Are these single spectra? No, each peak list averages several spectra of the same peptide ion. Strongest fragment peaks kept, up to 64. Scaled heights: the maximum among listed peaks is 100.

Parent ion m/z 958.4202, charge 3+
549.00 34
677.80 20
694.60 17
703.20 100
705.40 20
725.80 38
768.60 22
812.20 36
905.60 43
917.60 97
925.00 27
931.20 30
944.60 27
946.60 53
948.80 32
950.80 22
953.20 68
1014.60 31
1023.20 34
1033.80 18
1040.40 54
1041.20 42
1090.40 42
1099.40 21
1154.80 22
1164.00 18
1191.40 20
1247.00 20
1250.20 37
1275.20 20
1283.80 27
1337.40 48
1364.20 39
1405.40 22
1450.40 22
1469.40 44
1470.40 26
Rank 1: EAYMAENC[Carbamidomethyl]APLSMPSSTQDLQELC[Carbamidomethyl]K
Chance of being right: 90%
Mods: carbamidomethylation on C8 and carbamidomethylation on C24 | Matched intensity: 67% | Order not fixed by the main ion series: E1-A5, N7-C8, P10-L11, P14-Q18, D19-L20, E22-L23
Fragment annotation:
mz,ion
549.00,y4
905.60,y7
1405.40,y12
703.20,y12^2+
768.60,y13^2+
812.20,y14^2+
917.60,y16^2+
953.20,y17^2+
1090.40,y19^2+
1154.80,y20^2+
1040.40,b9
1250.20,b11
1099.40,b20^2+
1283.80,b23^2+
1364.20,b24^2+
1023.20,b9-17
1450.40,b13-18
725.80,b13-18^2+
1275.20,b23-18^2+
694.60,y12-18^2+ or y12-17^2+
1247.00,y22-17^2+ or y22-18^2+
1337.40,b12 or y23^2+

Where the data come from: organism=Danio rerio. Ion dissociation was performed by CID. Fragment masses are of low resolution, good to about 0.5 m/z.